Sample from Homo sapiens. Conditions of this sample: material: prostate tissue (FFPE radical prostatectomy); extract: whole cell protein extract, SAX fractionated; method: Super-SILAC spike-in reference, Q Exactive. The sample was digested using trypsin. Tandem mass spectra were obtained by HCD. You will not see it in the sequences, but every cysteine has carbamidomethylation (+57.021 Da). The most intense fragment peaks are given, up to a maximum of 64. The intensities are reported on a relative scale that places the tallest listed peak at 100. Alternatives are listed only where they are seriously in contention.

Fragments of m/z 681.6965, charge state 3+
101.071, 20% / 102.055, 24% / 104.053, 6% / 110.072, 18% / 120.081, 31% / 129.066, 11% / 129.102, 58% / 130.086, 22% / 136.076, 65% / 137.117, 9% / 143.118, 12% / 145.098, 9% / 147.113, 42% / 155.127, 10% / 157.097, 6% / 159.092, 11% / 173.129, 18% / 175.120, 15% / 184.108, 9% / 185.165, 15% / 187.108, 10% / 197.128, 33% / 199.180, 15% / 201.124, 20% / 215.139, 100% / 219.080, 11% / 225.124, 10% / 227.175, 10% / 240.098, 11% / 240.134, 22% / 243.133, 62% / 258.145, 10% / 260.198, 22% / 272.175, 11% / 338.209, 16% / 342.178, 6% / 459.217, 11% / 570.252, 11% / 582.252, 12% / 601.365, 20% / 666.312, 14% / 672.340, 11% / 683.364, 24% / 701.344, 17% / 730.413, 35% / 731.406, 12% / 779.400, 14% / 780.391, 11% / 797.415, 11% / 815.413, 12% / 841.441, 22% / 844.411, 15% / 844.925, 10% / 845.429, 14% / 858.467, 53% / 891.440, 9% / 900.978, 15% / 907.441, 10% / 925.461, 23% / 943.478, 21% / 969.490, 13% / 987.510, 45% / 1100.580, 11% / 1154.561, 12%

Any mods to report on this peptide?
Yes; deamidation on N6.

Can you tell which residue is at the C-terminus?
That is lysine (K).

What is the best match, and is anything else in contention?
ELIEKN(deam)SQLEQENNLLK
Match probability: 95%

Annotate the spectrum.
y1 147.11; y2 260.20; y5 601.37; y6 730.41; y7 858.47; y8 987.51; y9 1100.58; y15++ 900.98; b2 243.13; b7 815.41; b8 943.48; y1-H2O 129.10; y1-NH3 130.09; y7-NH3 841.44; y8-H2O 969.49; b2-H2O 225.12; b3-H2O 338.21; b7-H2O 797.42; b8-H2O 925.46; a1 102.06; a2 215.14; internal LI-CO 199.18; internal LI 227.18; internal EK-H2O 240.13; internal EK 258.15; internal NNL 342.18; internal KN(deam)SQ 459.22; immonium Q 101.07

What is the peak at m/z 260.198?
m/z: 260.198 | Ion: y2 | Description: the last 2 residues (LK), charge 1+

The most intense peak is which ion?
Identity of m/z 215.139: a2 - the first 2 residues (EL), charge 1+, minus CO.

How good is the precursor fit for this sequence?
A theoretical m/z of 681.6917 puts the error at +7.1 ppm.

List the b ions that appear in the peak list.
b2, b7 and b8.